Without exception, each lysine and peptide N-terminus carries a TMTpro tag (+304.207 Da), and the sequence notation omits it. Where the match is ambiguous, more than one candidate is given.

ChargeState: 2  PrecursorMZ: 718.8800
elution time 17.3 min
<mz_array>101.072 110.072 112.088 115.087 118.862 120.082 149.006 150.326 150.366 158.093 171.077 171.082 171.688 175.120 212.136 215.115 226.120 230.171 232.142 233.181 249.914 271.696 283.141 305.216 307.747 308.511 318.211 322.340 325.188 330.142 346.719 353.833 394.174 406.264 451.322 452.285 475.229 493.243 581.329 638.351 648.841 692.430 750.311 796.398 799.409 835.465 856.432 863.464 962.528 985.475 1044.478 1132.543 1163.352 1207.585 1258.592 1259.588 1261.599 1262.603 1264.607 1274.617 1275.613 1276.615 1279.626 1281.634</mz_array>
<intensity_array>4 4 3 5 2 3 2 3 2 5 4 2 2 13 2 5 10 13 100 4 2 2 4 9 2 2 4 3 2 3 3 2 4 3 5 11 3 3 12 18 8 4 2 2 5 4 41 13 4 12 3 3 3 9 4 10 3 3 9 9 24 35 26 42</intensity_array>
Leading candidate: FEGPQVQDGR, secure, 99%
Mods: only the fixed ones
Chemical formula: C56[13C]7H98N16[15N]2O20
Precursor error: +5.2 ppm
Taxon: Mus musculus
Precursor neutral mass: 1435.745 Da
Order not shown by the fragments: P4-Q5, Q7-D8
Fragment assignments: 175.120 = y1 | 232.142 = y2 | 475.229 = y4 | 799.409 = y7 | 856.432 = y8 | 985.475 = y9 | 493.243 = y9^2 | 452.285 = b1 | 581.329 = b2 | 638.351 = b3 | 863.464 = b5 | 962.528 = b6 | 158.093 = y1-NH3 | 215.115 = y2-NH3 | 330.142 = y3-NH3 | 835.465 = a5 | 226.120 = int. PQ | 283.141 = int. GPQ | 325.188 = int. PQV | 101.072 = Q immonium | 112.088 = R-NH3 immonium | 120.082 = F immonium | 305.216 = cleaved tag

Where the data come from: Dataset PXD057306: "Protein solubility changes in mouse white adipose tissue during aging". organism=Mus musculus. Conditions of this sample: run type: fraction series; material: white adipose tissue; fraction: basic pH reverse phase fraction 19. Protein digestion was performed with trypsin. Acquisition details: instrument Q Exactive HF, fragmentation HCD.